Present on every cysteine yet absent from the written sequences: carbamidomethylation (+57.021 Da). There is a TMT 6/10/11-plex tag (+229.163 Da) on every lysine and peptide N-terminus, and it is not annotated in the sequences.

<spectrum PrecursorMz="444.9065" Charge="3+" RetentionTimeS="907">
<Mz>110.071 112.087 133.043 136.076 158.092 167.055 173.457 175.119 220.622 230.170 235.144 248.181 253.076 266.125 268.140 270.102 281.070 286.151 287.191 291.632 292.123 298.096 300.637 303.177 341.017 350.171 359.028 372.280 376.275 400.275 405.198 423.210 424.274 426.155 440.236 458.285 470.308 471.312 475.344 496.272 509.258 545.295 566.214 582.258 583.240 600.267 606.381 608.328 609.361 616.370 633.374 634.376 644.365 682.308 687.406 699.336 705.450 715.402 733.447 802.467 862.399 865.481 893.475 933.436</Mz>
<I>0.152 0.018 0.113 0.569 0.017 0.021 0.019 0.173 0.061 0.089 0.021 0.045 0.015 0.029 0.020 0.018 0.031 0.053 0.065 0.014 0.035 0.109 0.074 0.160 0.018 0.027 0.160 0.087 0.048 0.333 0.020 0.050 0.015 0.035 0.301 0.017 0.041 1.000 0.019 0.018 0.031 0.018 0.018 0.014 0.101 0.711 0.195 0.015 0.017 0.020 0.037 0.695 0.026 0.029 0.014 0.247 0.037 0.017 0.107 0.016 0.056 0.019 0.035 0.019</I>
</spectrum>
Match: GLAYVCHQR, probability 0.99
Molecular formula: C55[13C]4H94N17[15N]O15S
Calculated mass: 1331.6971 Da
Precursor mass error: +0.4 ppm
Matched intensity: 89%
Cleavages seen: 8 of 8
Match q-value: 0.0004
Protein's organism: Homo sapiens
Observed mass: 1331.698 Da
Annotated peaks: 175.119 (y1) | 303.177 (y2) | 440.236 (y3) | 220.622 (y3(2+)) | 600.267 (y4) | 300.637 (y4(2+)) | 699.336 (y5) | 350.171 (y5(2+)) | 862.399 (y6) | 933.436 (y7) | 287.191 (b1) | 400.275 (b2) | 471.312 (b3) | 634.376 (b4) | 733.447 (b5) | 893.475 (b6) | 158.092 (y1-NH3) | 286.151 (y2-NH3) | 423.210 (y3-NH3) | 582.258 (y4-H2O) | 583.240 (y4-NH3) | 292.123 (y4-NH3(2+)) | 682.308 (y5-NH3) | 616.370 (b4-H2O) | 372.280 (a2) | 606.381 (a4) | 705.450 (a5) | 865.481 (a6) | 266.125 (HQ internal) | 270.102 (CH-CO internal) | 298.096 (CH internal) | 426.155 (CHQ internal) | 110.071 (imm. H) | 112.087 (imm. R-NH3) | 133.043 (imm. C(cam)) | 136.076 (imm. Y) | 230.170 (whole tag)

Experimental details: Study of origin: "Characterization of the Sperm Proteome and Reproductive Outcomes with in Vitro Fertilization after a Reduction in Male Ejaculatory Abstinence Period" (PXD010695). The sample is from Homo sapiens. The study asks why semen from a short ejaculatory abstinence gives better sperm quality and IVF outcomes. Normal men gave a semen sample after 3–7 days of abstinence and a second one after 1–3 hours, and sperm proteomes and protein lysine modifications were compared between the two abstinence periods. Conditions of this sample: material: sperm from semen; clinical group: normal. The digestion used trypsin. Data were collected with HCD fragmentation on Orbitrap Fusion.